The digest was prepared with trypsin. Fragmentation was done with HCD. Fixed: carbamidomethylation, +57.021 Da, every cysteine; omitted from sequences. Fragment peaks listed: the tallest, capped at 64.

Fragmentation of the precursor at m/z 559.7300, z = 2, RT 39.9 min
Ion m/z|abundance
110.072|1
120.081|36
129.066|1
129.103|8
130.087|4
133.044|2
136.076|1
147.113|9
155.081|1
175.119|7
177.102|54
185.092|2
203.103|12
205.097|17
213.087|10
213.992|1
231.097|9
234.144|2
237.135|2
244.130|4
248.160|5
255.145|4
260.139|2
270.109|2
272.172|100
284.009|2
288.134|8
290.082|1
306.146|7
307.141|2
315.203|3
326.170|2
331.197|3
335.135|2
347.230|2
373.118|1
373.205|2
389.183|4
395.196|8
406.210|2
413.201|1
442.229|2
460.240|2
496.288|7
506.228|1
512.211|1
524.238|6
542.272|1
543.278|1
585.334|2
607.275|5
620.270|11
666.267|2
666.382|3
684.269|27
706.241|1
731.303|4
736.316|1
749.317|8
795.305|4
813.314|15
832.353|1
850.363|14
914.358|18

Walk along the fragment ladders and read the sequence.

The neutral mass of the precursor (m/z 559.7300, 2+) is 1117.445 Da.

y series read C-terminus first; origin at water plus a proton (19.018):
y1 147.113: +128.095 = K
y2 248.160: +101.047 = T
y3 395.196: +147.036 = M(+15.99)
y4 524.238: +129.042 = E
y5 684.269: +160.031 = C(+57.02)
y6 813.314: +129.045 = E
y7 914.358: +101.044 = T
Step from the final y ion to the whole peptide (MH+): 204.09 = a gap consistent with F + G

In the b series, reading runs from the N-terminus and begins at a proton (1.007):
b2 205.097: +204.090 = a gap consistent with F + G
b3 306.146: +101.049 = T

Reading, N- to C-terminus: [204.090 Da]TECEM[+15.9949]TK (unresolved stretches are given as masses).

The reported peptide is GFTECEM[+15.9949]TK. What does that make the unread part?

204.090 Da is GF, whose residues add up to 204.090.
Total: 1117.442 Da calculated, 1117.445 Da from the precursor.

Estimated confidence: 0.99
Fragment ions: F immonium at 120.081, y1-H2O at 129.103, y1-NH3 at 130.087, C(cam) immonium at 133.044, y1 at 147.113, a2 at 177.102, int TE-CO at 203.103, b2 at 205.097, int TE-H2O at 213.087, int TE at 231.097, y2 at 248.160, b3-H2O at 288.134, int EC at 290.082, b3 at 306.146, y3-CH4SO at 331.197, y3 at 395.196, y4-CH4SO at 460.240, y4-H2O at 506.228, y4 at 524.238, y5-CH4SO at 620.270, y5 at 684.269, y6-CH4SO at 749.317, y6-H2O at 795.305, y6 at 813.314, y7-CH4SO at 850.363, y7 at 914.358